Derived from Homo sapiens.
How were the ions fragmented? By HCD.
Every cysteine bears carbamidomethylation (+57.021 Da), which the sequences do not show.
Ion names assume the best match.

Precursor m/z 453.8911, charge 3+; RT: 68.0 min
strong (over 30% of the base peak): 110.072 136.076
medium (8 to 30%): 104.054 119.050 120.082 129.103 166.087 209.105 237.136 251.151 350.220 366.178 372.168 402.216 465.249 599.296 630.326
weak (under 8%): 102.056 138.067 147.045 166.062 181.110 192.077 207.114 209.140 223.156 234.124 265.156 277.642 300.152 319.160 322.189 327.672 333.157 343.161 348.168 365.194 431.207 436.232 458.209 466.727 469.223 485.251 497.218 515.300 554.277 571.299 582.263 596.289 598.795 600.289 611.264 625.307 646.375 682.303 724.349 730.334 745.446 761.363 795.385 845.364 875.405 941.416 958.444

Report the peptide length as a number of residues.
Number of residues: 11.

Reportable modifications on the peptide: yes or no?
Nope.

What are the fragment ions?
[(166.087, "y1 +F"), (265.156, "y2 +V"), (402.216, "y3 +H"), (515.300, "y4 +L"), (630.326, "y5 +D"), (761.363, "y6 +M"), (875.405, "y7 +N"), (598.795, "y10++ +AHL"), (372.168, "b3 +YAH"), (485.251, "b4 +L"), (599.296, "b5 +N"), (300.152, "b5++"), (730.334, "b6 +M"), (845.364, "b7 +D"), (958.444, "b8 +L"), (554.277, "y9-H2O++"), (234.124, "b4-H2O++"), (582.263, "b5-NH3"), (941.416, "b8-NH3"), (207.114, "a2"), (571.299, "a5"), (181.110, "internal AH-CO"), (209.105, "internal AH"), (209.140, "internal HV-CO"), (223.156, "internal HL-CO"), (237.136, "internal HV"), (251.151, "internal HL"), (322.189, "internal AHL"), (350.220, "internal LHV"), (365.194, "internal HLN"), (366.178, "internal DLH"), (436.232, "internal AHLN"), (465.249, "internal DLHV"), (497.218, "internal MDLH"), (104.054, "imm. M"), (110.072, "imm. H"), (120.082, "imm. F"), (136.076, "imm. Y")]

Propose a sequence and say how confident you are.
YAHLNMDLHVF
Match probability: 99%

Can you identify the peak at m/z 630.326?
The m/z 630.326 peak is y5, meaning the last 5 residues (DLHVF), charge 1+.

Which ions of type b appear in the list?
b3, b4, b5, b6, b7 and b8.

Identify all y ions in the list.
y1, y2, y3, y4, y5, y6, y7 and y10.